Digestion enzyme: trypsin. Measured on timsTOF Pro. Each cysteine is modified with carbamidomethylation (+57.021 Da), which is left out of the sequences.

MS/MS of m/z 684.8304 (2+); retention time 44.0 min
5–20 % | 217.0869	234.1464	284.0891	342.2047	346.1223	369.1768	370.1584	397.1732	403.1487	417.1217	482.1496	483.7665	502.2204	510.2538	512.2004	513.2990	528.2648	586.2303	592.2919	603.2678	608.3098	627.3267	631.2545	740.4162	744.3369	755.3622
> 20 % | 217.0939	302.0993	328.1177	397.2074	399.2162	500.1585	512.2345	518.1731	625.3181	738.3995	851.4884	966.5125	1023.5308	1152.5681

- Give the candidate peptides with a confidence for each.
  #1 TDEGDILLDYSK (confidence 0.99)

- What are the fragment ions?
  y2+ 234.15
int(DEG-H2O) 284.09
int(DEG) 302.10
b3-H2O+ 328.12
int(DIL) 342.20
b3+ 346.12
y3+ 397.21
b4+ 403.15
int(DEGD) 417.12
y8++ 483.77
b5-H2O+ 500.16
y4+ 512.23
b5+ 518.17
y5+ 625.32
b6+ 631.25
y6+ 738.40
b7+ 744.34
y7+ 851.49
y8+ 966.51
y9+ 1023.53
y10+ 1152.57

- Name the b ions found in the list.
  b3, b4, b5, b6 and b7.

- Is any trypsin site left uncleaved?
  Missed sites: 0.